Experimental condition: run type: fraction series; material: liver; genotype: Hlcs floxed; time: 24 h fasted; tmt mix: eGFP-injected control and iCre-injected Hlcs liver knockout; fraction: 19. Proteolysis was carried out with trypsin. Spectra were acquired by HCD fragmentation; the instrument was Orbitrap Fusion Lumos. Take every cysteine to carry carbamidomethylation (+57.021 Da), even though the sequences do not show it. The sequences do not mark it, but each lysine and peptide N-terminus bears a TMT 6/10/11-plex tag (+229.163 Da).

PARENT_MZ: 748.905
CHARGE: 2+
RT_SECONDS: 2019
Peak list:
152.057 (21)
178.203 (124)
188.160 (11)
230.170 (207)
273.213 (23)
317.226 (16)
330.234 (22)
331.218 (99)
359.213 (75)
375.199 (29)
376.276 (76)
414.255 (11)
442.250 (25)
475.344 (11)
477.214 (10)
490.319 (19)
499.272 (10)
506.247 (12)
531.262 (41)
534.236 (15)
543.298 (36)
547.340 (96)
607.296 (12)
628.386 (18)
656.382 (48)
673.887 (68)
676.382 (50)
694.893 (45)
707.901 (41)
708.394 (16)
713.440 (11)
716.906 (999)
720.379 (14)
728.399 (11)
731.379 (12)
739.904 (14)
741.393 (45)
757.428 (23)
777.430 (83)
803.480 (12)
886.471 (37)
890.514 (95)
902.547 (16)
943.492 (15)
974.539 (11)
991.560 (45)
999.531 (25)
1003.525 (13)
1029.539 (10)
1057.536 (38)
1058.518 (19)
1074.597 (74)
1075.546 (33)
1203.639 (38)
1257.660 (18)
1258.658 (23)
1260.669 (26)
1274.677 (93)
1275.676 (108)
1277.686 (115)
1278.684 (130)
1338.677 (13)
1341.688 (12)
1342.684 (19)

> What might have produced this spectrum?
  EM(ox)TLTEGNK (prob. 99%)

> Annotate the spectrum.
230.170 [tag ion], 331.218 [a(1)], 359.213 [b(1)], 376.276 [y(1)], 442.250 [b(2)-CH4SO], 490.319 [y(2)], 506.247 [b(2)], 543.298 [b(3)-CH4SO], 547.340 [y(3)], 607.296 [b(3)], 656.382 [b(4)-CH4SO], 676.382 [y(4)], 716.906 [precursor-CH4SO++], 720.379 [b(4)], 739.904 [precursor-H2O++], 757.428 [b(5)-CH4SO], 777.430 [y(5)], 886.471 [b(6)-CH4SO], 890.514 [y(6)], 943.492 [b(7)-CH4SO], 974.539 [y(7)-NH3], 991.560 [y(7)], 1057.536 [b(8)-CH4SO], 1074.597 [y(8)-CH4SO]

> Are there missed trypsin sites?
No, none.

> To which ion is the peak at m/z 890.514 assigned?
mz=890.514; ion=y(6); description=the last 6 residues (LTEGNK), charge 1+